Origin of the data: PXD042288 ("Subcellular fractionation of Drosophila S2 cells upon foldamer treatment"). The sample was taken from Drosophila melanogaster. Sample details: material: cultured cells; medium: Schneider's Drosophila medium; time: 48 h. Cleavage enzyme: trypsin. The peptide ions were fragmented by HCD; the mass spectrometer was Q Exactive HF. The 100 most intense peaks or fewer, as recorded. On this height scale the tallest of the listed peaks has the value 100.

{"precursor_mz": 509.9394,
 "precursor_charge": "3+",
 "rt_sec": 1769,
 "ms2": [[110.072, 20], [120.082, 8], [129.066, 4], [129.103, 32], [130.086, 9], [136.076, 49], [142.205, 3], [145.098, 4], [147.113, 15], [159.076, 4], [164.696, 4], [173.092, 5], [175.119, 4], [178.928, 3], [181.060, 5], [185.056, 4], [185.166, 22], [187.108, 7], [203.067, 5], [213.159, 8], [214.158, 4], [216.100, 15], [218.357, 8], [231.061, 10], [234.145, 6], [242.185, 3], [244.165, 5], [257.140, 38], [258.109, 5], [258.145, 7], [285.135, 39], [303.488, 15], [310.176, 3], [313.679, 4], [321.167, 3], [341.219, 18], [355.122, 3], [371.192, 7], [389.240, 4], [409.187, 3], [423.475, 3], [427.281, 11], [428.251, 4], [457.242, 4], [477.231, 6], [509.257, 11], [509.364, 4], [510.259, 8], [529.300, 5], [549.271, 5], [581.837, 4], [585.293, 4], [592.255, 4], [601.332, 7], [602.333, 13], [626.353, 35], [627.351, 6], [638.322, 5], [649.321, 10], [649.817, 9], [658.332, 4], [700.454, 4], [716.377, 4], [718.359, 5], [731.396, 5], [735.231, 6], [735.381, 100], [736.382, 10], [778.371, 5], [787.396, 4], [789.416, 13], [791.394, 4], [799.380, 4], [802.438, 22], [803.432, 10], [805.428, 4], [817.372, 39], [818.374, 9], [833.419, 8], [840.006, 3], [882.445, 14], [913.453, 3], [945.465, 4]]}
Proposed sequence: VLQELKPQDENSK 0.99
PTMs: none
Calculated mass: 1526.7940 Da
Error: +1.5 ppm
Matched intensity: 24%
From protein: ADP-ribosylation factor GTPase-activating protein 1 (ArfGAP1, O18358)
Position in protein: 9-21
Precursor neutral mass: 1526.796 Da
Stretches of unproven order: V1-L2, E4-L5, P7-Q8, E10-N11
Assigned peaks:
y1-H2O: 129.103
y1-NH3: 130.086
y1: 147.113
a2: 185.166
b2: 213.159
y2: 234.145
b3: 341.219
y7++: 409.187
y4: 477.231
y10-H2O++: 585.293
y5: 592.255
y11-H2O++: 649.321
y11-H2O++ M+1: 649.817
y11++: 658.332
y7: 817.372
y7 M+1: 818.374
y8: 945.465